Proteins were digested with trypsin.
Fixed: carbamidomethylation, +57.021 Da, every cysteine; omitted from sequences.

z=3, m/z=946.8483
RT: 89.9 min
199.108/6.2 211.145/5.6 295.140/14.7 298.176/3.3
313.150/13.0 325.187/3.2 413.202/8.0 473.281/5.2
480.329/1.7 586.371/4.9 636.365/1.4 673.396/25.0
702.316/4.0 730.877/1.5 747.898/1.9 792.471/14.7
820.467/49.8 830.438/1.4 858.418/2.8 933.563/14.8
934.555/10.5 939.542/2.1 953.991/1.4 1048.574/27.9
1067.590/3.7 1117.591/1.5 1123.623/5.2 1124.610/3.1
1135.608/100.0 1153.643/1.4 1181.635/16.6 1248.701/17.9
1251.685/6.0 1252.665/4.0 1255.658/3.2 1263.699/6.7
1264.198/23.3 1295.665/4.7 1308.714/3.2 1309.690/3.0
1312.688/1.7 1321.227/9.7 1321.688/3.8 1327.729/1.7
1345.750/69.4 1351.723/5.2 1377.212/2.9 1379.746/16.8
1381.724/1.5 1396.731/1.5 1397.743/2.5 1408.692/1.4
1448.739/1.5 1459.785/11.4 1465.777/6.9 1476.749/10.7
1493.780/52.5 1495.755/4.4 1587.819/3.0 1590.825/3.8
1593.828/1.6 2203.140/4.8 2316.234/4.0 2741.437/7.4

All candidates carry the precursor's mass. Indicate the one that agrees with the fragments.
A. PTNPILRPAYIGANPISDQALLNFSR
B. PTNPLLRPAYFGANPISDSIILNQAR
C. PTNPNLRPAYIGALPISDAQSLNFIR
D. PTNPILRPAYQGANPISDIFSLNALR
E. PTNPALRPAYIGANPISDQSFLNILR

Pick D, PTNPILRPAYQGANPISDIFSLNALR. Matched b and y ions per candidate: 10 for A, 10 for B, 4 for C, 25 for D and 6 for E.

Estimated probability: 0.99
Matched peaks:
- 473.281: y4
- 586.371: y5
- 673.396: y6
- 820.467: y7
- 933.563: y8
- 1048.574: y9
- 1135.608: y10
- 1248.701: y11
- 1345.750: y12
- 1459.785: y13
- 1587.819: y15
- 2203.140: y20
- 2316.234: y21
- 1263.699: y23²⁺
- 2741.437: y25
- 199.108: b2
- 313.150: b3
- 636.365: b6
- 792.471: b7
- 1123.623: b10
- 1251.685: b11
- 1308.714: b12
- 1379.746: b13
- 1493.780: b14
- 1590.825: b15
- 1117.591: y10-H2O
- 1327.729: y12-H2O
- 295.140: b3-H2O
- 1476.749: b14-NH3
- 211.145: PI internal
- 298.176: PIS internal
- 325.187: NPI internal
- 413.202: PISD internal
- 480.329: PILR internal